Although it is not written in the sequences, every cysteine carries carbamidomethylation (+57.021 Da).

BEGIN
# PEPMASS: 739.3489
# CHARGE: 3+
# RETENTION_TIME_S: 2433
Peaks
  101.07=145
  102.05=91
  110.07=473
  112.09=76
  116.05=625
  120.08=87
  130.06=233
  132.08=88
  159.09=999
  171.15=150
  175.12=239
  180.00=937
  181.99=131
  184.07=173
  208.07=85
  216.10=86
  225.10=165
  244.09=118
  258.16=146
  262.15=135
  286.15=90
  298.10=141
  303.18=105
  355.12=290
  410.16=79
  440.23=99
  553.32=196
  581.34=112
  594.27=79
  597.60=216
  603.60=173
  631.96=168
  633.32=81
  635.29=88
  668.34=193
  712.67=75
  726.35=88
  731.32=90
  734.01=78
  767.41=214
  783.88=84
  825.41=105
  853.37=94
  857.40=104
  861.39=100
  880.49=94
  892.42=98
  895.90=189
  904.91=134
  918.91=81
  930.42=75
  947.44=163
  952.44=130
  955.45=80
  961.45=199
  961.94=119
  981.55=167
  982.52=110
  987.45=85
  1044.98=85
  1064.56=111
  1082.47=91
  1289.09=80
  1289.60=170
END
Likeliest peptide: QDAGMFDVSHM[Oxidation]TIVDLHGAR
Confidence: confident
Alternatives: none close
Calculated mass: 2215.0150 Da
Mass error: +4.4 ppm
Bond coverage: 12 of 19
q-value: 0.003
Precursor neutral mass: 2215.025 Da
Residues the ladder does not order: Q1-D2, A3-M5, D7-S9, H10-M11, G18-A19
Peaks accounted for:
101.07 → a1
110.07 → imm(H)
112.09 → imm(R-NH3)
120.08 → imm(F)
175.12 → y1
216.10 → a2
244.09 → b2
286.15 → y3-NH3
298.10 → b3-NH3
303.18 → y3
355.12 → b4-NH3
440.23 → y4
553.32 → y5
633.32 → y11^2
668.34 → y6
767.41 → y7
783.88 → y14^2
857.40 → y15^2
880.49 → y8
981.55 → y9

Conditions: The protease here was trypsin. Instrument of acquisition: Q Exactive HF-X.